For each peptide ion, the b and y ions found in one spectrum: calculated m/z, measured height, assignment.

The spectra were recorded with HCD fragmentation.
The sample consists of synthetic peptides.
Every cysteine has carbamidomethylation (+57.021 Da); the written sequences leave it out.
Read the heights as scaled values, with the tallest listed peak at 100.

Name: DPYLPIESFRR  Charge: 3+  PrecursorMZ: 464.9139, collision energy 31
175.119: 5 "y1"
213.087: 8 "b2"
283.164: 3 "y4++"
347.685: 2 "y5++"
376.150: 11 "b3"
404.227: 3 "y6++"
452.754: 100 "y7++"
489.234: 2 "b4"
509.296: 35 "y8++"
565.320: 2 "y4"
590.827: 41 "y9++"
639.354: 2 "y10++"
694.363: 1 "y5"
904.500: 2 "y7"

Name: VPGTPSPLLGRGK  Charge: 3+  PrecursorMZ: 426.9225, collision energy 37
147.113: 2 "y1"
197.128: 4 "b2"
204.134: 4 "y2"
254.150: 1 "b3"
265.674: 5 "y5++"
322.216: 1 "y6++"
355.198: 10 "b4"
360.235: 2 "y3"
370.742: 26 "y7++"
414.259: 5 "y8++"
417.257: 53 "y4"
462.785: 7 "y9++"
513.309: 12 "y10++"
530.341: 100 "y5"
539.282: 16 "b6"
643.425: 34 "y6"
740.478: 45 "y7"
827.510: 13 "y8"
924.562: 21 "y9"
1082.632: 3 "y11"

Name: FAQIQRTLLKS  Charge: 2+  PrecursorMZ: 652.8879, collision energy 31
106.050: 2 "y1"
219.113: 24 "b2"
234.145: 61 "y2"
347.171: 38 "b3"
347.229: 13 "y3"
372.711: 3 "b6++"
423.235: 13 "b7++"
460.255: 5 "b4"
460.313: 2 "y4"
479.777: 8 "b8++"
536.319: 3 "b9++"
543.835: 23 "y9++"
561.361: 2 "y5"
579.354: 21 "y10++"
588.314: 3 "b5"
600.367: 6 "b10++"
717.462: 11 "y6"
744.415: 7 "b6"
845.520: 27 "y7"
958.547: 63 "b8"
1071.631: 100 "b9"
1086.663: 13 "y9"
1157.700: 4 "y10"

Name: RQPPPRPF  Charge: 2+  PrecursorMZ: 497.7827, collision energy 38
240.140: 48 "b4++"
263.139: 64 "y2"
285.167: 54 "b2"
366.717: 52 "b6++"
613.346: 50 "y5"
710.398: 100 "y6"
838.457: 20 "y7"

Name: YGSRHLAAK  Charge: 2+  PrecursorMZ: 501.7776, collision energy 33
147.113: 98 "y1"
218.150: 98 "y2"
221.092: 8 "b2"
289.187: 49 "y3"
301.146: 15 "b5++"
357.688: 55 "b6++"
393.206: 100 "b7++"
402.271: 12 "y4"
420.246: 18 "y8++"
428.725: 35 "b8++"
464.225: 30 "b4"
539.330: 7 "y5"
601.284: 68 "b5"
714.368: 48 "b6"
782.463: 6 "y7"
785.405: 94 "b7"
839.485: 31 "y8"
856.442: 80 "b8"

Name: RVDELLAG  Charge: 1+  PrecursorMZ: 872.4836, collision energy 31
500.246: 70 "b4"
613.330: 100 "b5"
726.414: 25 "b6"
797.452: 28 "b7"

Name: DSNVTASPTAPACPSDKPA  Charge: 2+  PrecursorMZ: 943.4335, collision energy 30
187.108: 20 "y2"
203.066: 5 "b2"
315.203: 9 "y3"
317.109: 58 "b3"
416.178: 40 "b4"
430.230: 3 "y4"
517.225: 20 "b5"
588.262: 29 "b6"
606.290: 6 "y12++"
614.314: 64 "y6"
649.806: 3 "y13++"
675.294: 31 "b7"
772.347: 3 "b8"
774.345: 17 "y7"
845.382: 3 "y8"
942.435: 95 "y9"
944.432: 25 "b10"
1013.472: 16 "y10"
1112.522: 6 "b12"
1114.520: 9 "y11"
1211.573: 100 "y12"
1298.604: 50 "y13"
1369.642: 24 "y14"
1470.689: 31 "y15"